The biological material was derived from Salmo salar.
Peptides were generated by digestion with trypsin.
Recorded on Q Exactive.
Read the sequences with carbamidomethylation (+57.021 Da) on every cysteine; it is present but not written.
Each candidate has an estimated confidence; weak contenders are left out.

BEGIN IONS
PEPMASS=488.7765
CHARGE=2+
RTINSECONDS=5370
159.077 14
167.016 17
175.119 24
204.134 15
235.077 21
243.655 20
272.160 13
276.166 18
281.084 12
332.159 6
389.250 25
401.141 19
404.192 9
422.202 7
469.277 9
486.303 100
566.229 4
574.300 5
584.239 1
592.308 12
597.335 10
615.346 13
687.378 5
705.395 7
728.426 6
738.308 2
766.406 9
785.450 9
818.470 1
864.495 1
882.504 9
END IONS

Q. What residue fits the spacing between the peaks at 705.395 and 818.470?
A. It works out to 113.075, which fits leucine or isoleucine (L/I) (residue mass 113.084).

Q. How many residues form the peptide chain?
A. Length: 9 residues.

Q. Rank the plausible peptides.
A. SAILGLW(diox)GK (fairly confident)

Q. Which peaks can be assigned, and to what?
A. b2 159.077, y2 204.134, b3 272.160, y3-H2O 404.192, y3 422.202, y5 592.308, y6 705.395, y7 818.470

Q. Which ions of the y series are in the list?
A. y2, y3, y5, y6 and y7.

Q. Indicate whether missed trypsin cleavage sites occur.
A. No, none.

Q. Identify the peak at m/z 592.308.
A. The ion at m/z 592.308 is y5, corresponding to the last 5 residues (GLWGK), charge 1+.

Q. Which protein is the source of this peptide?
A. Hemoglobin subunit beta (HBB, B5X810), residues 10 to 18 (shared; other genes: 1).